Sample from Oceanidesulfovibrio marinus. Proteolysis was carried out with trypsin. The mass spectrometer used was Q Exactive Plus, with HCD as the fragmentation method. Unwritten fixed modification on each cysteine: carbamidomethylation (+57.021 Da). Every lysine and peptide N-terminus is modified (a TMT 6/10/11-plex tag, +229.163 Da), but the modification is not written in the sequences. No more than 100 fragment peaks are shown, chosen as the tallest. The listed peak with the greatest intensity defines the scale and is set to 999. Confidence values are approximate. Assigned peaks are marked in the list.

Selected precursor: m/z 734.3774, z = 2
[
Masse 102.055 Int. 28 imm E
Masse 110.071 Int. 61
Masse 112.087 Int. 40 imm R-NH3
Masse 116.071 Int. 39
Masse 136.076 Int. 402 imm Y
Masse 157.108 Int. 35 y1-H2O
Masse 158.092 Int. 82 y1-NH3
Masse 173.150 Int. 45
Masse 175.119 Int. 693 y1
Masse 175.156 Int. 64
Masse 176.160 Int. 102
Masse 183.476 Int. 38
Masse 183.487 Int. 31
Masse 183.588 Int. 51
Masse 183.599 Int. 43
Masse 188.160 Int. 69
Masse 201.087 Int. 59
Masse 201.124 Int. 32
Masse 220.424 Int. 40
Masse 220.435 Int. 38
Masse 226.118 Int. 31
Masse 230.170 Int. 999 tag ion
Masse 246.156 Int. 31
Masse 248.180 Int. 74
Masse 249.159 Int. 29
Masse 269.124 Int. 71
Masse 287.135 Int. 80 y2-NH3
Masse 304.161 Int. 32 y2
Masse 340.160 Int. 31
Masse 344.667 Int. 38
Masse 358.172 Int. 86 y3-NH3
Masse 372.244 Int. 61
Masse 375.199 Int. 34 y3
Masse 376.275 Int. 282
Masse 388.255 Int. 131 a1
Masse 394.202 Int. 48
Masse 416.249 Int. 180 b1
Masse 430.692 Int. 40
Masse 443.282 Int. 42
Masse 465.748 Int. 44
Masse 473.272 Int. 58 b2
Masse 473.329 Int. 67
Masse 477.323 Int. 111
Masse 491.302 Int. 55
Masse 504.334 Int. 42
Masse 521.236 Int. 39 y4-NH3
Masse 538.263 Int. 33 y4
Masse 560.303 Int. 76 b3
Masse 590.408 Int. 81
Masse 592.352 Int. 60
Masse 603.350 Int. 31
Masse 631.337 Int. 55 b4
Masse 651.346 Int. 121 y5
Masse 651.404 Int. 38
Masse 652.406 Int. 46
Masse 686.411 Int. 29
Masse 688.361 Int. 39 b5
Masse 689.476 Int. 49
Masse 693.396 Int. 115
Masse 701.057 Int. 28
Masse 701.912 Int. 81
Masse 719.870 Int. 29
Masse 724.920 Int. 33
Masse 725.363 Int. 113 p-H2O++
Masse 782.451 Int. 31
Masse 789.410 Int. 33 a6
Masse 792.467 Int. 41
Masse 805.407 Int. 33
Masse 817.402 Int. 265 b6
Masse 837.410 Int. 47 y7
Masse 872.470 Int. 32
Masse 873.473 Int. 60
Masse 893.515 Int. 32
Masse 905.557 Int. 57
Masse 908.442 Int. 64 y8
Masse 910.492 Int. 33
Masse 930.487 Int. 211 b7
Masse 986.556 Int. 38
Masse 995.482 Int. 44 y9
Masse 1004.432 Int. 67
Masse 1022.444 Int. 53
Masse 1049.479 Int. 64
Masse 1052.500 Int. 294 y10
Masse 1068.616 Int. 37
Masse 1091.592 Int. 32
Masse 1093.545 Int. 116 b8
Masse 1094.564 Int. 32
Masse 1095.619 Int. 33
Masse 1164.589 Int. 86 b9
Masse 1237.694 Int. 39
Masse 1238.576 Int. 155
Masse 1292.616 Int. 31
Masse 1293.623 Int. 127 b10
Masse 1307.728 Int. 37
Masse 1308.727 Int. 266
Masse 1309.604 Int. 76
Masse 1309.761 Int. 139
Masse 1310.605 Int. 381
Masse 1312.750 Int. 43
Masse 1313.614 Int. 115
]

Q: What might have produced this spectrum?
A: {"WGSAGELYAER": "99%"}